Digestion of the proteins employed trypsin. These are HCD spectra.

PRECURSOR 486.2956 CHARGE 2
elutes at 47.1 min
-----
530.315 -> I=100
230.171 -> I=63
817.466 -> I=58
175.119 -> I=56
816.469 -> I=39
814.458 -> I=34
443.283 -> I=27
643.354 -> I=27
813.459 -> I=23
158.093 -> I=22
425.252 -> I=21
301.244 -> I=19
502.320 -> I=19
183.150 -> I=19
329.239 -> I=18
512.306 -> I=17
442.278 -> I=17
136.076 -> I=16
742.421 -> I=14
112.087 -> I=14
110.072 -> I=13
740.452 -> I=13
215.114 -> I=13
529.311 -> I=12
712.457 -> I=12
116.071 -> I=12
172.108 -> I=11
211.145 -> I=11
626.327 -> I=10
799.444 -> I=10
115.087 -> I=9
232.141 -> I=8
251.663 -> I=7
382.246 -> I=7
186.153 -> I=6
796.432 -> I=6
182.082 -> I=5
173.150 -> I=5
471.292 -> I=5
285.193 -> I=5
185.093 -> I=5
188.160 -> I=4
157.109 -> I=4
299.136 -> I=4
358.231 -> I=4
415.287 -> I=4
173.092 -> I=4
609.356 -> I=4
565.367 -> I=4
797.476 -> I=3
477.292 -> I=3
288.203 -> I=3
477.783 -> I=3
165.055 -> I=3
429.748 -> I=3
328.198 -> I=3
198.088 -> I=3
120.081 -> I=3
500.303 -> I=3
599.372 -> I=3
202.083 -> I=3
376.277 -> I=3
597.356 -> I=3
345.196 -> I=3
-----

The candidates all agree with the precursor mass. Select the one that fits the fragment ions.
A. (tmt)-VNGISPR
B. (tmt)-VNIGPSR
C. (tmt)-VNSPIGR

C, that is, (tmt)-VNSPIGR.

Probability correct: 99%
Assigned peaks: Imm-R-NH3 112.087, y1-H2O+ 157.109, y1-NH3+ 158.093, y1+ 175.119, PI-CO internal 183.150, SP internal 185.093, NS internal 202.083, PI internal 211.145, y2-NH3+ 215.114, cleaved tag 230.171, y2+ 232.141, NSP internal 299.136, a1+ 301.244, y3-NH3+ 328.198, b1+ 329.239, a2+ 415.287, y4-NH3+ 425.252, y4+ 442.278, b2+ 443.283, parent-H2O++ 477.292, parent-NH3++ 477.783, a3+ 502.320, b3-H2O+ 512.306, y5+ 529.311, b3+ 530.315, b4-H2O+ 609.356, y6-NH3+ 626.327, y6+ 643.354, a5+ 712.457, b5+ 740.452, b6+ 797.476